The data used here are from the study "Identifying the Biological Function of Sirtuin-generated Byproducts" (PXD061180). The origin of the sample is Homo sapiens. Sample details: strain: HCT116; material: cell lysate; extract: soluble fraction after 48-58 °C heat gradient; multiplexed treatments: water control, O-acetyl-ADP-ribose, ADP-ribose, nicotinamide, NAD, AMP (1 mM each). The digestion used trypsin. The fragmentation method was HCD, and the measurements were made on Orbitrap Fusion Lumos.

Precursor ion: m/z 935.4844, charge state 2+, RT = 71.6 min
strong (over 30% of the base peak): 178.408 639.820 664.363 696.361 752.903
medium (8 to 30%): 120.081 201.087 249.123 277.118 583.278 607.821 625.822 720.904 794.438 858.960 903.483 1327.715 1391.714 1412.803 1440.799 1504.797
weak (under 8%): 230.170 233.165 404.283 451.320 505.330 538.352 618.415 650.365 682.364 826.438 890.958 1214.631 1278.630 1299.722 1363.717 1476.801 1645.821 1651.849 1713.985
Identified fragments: b7 2+ = 583.278, b8 +L = 1278.630, b8 2+ = 639.820, b9 +L = 1391.714, b9 2+ = 696.361, b10 +L = 1504.797, b10 2+ = 752.903, b11 2+ +F = 826.438, b12 2+ +E = 890.958, y2-H2O = 201.087, y8-H2O = 903.483, b8-CH4SO = 1214.631, b9-CH4SO = 1327.715, b10-CH4SO = 1440.799, a9 = 1363.717, a10 = 1476.801, Imm-F = 120.081
Assignment: [TMTpro]-DRPM[Oxidation]EESLLLFEA - 98%
Intensity explained: 44%; Cleavages seen: 6 of 12; Protein: Glutamine--tRNA ligase (QARS1, P47897); Peptide ends: one end was not made by the enzyme